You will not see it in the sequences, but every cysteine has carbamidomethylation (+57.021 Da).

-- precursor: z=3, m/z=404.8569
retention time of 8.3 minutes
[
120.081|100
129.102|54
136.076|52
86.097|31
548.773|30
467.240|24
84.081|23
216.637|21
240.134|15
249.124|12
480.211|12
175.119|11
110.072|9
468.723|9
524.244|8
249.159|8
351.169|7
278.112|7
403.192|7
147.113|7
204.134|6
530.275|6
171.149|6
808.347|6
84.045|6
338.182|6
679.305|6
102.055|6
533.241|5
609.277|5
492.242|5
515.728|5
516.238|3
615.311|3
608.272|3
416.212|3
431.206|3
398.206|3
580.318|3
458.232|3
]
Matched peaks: imm(E-18) (84.045) | imm(K-17) (84.081) | imm(E) (102.055) | imm(F) (120.081) | y1-18 (129.102) | y1 (147.113) | y2 (204.134) | a2 (249.124) | y3 (351.169) | y4-64 (416.212) | y8^2+ (468.723) | y4 (480.211) | b4-18 (516.238) | y9-18^2+ (524.244) | y9^2+ (533.241) | y5 (608.272) | y6-64 (615.311) | y6 (679.305) | y7 (808.347)
Likeliest peptide: FEKEAQEM[+15.9949]GK (very high)
PTMs: oxidation on M8
Calculated mass: 1211.5492 Da
Mass error: -0.3 ppm
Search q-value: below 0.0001
Precursor neutral mass: 1211.549 Da
Stretches of unproven order: none

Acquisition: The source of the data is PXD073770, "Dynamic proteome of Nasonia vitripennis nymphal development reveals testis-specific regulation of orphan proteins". Sample source (organism): Nasonia vitripennis. The proteins underwent trypsin digestion. The instrument in this experiment was Q Exactive HF.